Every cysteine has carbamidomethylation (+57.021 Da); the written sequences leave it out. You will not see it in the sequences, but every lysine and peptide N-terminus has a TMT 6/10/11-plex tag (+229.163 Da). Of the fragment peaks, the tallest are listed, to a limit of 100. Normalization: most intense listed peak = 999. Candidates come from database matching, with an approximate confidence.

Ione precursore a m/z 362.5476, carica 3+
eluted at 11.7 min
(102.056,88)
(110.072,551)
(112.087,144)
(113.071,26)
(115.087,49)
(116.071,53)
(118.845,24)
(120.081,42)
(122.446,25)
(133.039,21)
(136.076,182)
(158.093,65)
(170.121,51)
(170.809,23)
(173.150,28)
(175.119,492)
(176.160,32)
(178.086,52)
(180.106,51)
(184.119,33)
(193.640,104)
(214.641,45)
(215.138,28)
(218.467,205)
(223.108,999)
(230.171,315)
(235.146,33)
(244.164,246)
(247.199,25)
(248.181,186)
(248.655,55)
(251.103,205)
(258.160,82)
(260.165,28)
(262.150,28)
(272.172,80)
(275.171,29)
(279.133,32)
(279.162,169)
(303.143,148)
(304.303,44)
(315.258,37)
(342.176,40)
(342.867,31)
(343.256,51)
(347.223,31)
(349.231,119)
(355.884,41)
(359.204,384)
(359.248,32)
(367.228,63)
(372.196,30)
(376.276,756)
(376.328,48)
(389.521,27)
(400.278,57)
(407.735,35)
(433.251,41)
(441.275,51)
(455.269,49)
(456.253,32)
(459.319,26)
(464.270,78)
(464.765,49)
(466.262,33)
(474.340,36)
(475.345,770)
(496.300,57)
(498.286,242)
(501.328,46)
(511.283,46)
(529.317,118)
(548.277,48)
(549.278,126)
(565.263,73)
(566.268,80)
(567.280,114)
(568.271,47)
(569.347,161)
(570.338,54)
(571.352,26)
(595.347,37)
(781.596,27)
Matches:
  LGEERPR | 90%
Modified residues: only the fixed ones
Theoretical neutral mass: 1084.6192 Da
Bond coverage: 6 of 6
Protein: Ring finger protein 216 (Rnf216, A0ABK0L925)
Residues: 90-96
Stretches of unproven order: none
Identified fragments: 102.056 imm. E, 112.087 imm. R-NH3, 158.093 y(1)-NH3, 175.119 y(1), 214.641 y(3)²⁺, 230.171 intact tag, 272.172 y(2), 279.162 y(4)²⁺, 315.258 a(1), 343.256 b(1), 372.196 y(6)²⁺, 400.278 b(2), 407.735 b(5)²⁺, 456.253 b(6)²⁺, 501.328 a(3), 529.317 b(3)

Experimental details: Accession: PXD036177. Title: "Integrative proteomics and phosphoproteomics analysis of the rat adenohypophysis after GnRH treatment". Derived from Rattus norvegicus. Sample conditions: material: adenohypophysis; multiplexed conditions: negative control and GnRH (gonadorelin) treated. Cleaved with trypsin. Instrument: Q Exactive HF (fragmentation by HCD).